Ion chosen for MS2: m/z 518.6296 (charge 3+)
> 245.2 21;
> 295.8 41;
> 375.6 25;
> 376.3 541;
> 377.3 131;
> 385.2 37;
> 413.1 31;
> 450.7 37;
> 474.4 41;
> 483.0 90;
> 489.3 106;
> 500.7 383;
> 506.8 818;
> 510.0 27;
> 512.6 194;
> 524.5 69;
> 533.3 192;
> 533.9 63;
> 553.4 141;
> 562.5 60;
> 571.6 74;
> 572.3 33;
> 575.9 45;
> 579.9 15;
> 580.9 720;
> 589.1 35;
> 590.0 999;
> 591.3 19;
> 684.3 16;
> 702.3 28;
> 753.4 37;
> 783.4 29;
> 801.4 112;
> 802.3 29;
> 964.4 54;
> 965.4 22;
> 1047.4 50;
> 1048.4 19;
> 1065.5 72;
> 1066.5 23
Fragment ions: y2 2+ at 245.2 | y3 2+ at 295.8 | y1 at 376.3 | y1 isotope at 377.3 | b4-H2O at 413.1 | b9 2+ or y6 2+ at 483.0 | y2 at 489.3 | precursor-H2O 3+ at 512.6 | b10 2+ at 533.3 | y7 2+ at 533.9 | y8-H2O 2+ at 553.4 | y8 2+ at 562.5 | y3-H2O at 572.3 | b11-H2O 2+ at 580.9 | b6 at 589.1 | b11 2+ at 590.0 | b7 at 702.3 | y4 at 753.4 | b8-H2O at 783.4 | b8 at 801.4 | b8 isotope at 802.3 | b9 at 964.4 | b9 isotope at 965.4 | b10-H2O at 1047.4 | b10-H2O isotope at 1048.4 | b10 at 1065.5 | b10 isotope at 1066.5
Putative peptide: EGPFGTLVYTIK(tmt) [very strong]
Modifications: a TMT 6/10/11-plex tag on K12
Error: -2.2 ppm
Intensity explained: 71%
Cleavages seen: 8 of 11
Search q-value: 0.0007
Neutral mass: 1552.867 Da
Order taken from the database: E1-F4

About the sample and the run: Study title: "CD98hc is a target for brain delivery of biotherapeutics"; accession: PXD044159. Source species: Homo sapiens. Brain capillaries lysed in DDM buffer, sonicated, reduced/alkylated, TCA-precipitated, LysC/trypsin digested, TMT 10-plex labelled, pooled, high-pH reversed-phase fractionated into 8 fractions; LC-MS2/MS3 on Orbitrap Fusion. Proteolytic enzyme: trypsin. Note that the data were acquired on Orbitrap Fusion with CID fragmentation. The fragment scans are low resolution (about ±0.5 m/z).